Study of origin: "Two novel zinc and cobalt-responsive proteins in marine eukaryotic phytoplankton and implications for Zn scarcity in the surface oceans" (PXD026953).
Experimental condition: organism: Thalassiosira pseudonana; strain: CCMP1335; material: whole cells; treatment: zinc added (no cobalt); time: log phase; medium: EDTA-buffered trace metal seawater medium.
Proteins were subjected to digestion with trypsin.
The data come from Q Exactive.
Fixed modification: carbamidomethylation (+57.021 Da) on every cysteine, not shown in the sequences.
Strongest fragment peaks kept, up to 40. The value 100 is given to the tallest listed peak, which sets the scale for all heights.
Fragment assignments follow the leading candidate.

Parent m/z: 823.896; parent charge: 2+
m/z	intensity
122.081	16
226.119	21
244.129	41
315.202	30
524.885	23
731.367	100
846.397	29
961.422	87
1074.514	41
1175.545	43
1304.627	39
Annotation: 731.367 y(7); 846.397 y(8) +D; 961.422 y(9) +D; 1074.514 y(10) +L; 1175.545 y(11) +T; 244.129 b(3) +VGS; 226.119 b(3)-H2O
Ranked matches:
1. VGSVETLDDPNSAQSK | highly likely, 90%
Chemical formula: C67H111N19O29
Calculated monoisotopic mass: 1645.7795 Da
Intensity explained: 77%
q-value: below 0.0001
Protein match: L domain-like protein (THAPS_263081, B5YMD2)